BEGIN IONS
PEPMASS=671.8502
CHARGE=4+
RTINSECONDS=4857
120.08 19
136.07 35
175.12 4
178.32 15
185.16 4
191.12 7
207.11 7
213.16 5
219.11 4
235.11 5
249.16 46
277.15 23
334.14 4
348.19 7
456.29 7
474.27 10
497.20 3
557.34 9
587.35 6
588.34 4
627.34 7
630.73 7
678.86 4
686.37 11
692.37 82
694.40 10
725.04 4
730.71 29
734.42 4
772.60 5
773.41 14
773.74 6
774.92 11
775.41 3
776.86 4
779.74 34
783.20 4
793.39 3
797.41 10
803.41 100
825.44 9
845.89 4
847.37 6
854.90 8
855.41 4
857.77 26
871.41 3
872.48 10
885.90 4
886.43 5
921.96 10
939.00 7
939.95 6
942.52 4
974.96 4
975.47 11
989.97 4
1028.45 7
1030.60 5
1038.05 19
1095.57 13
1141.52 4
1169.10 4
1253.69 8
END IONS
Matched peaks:
- y22+++, 803.41
- y19+++, 692.37
- a2, 249.16
- immonium Y, 136.07
- y21+++, 779.74
- y20+++, 730.71
- y23+++, 857.77
- b2, 277.15
- y19++, 1038.05
- immonium F, 120.08
- y20++, 1095.57
- y14++, 774.92
- y6, 694.40
- y5, 557.34
- y15++, 825.44
- y11, 1253.69
- y4, 456.29
- b3, 348.19
- y17++, 939.00
- YA-CO internal, 207.11
- AF-CO internal, 191.12
- YA internal, 235.11
- y8, 942.52
- y1, 175.12
- AF internal, 219.11
- y21++, 1169.10
- AFD internal, 334.14
- YAFD internal, 497.20
Best candidate: IYAFDPTNLTHSAPLTTFHTPLAR
Probability correct: 0.99
Calculated monoisotopic mass: 2683.3758 Da | Precursor mass error: -1.5 ppm | Order not shown by the fragments: P6-T7, N8-L9, H11-A13, P14-T16, T17-F18, P21-A23

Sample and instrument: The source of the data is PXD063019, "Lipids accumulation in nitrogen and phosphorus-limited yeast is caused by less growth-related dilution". The study covers Yarrowia lipolytica and Rhodotorula toruloides. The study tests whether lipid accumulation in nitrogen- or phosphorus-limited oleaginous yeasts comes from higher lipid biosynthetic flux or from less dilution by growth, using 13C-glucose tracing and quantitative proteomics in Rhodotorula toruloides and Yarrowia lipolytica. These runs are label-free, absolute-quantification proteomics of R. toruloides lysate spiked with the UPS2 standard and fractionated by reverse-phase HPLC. Sample details: strain: IFO0880; material: cells; method: label-free data-dependent acquisition, Orbitrap Fusion Lumos. Digestion enzyme: trypsin. Fragmentation was carried out by HCD.